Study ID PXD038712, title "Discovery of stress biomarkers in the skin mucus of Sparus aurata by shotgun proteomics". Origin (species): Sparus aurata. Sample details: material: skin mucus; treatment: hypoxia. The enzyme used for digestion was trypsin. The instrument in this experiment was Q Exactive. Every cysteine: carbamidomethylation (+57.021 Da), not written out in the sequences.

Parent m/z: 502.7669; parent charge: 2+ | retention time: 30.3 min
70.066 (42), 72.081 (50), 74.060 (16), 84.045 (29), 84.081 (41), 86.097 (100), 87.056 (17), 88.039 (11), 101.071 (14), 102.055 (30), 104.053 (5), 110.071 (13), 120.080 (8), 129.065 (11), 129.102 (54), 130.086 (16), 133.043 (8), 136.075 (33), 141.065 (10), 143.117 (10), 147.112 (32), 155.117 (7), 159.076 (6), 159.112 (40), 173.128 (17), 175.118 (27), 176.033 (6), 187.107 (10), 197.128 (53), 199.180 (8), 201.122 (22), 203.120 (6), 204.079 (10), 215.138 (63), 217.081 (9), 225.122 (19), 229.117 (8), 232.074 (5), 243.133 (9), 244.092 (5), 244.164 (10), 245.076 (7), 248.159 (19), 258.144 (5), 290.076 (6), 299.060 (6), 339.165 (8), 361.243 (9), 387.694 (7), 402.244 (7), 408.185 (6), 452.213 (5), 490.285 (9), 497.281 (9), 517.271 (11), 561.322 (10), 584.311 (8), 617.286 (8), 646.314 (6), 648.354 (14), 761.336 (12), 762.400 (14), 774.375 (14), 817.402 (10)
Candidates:
  ELNSAELTK (firm, 99%)
Chemical formula: C42H73N11O17 | Monoisotopic mass: 1003.5186 Da | Cleavages seen: 7 of 8 | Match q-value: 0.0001 | Protein: Eukaryotic translation initiation factor 4 gamma 1 (EIF4G1, A0A671XZG8) | Residues: 1583-1591 | Species: Sparus aurata | Observed mass: 1003.519 Da | Residues the ladder does not order: E1-L2
Interpreted peaks: 147.112: y1, 248.159: y2, 361.243: y3, 490.285: y4, 561.322: y5, 648.354: y6, 762.400: y7, 243.133: b2, 129.102: y1-H2O, 130.086: y1-NH3, 225.122: b2-H2O, 339.165: b3-H2O, 102.055: a1, 215.138: a2, 74.060: imm T, 84.045: imm E-H2O, 84.081: imm K-NH3, 86.097: imm L/I, 87.056: imm N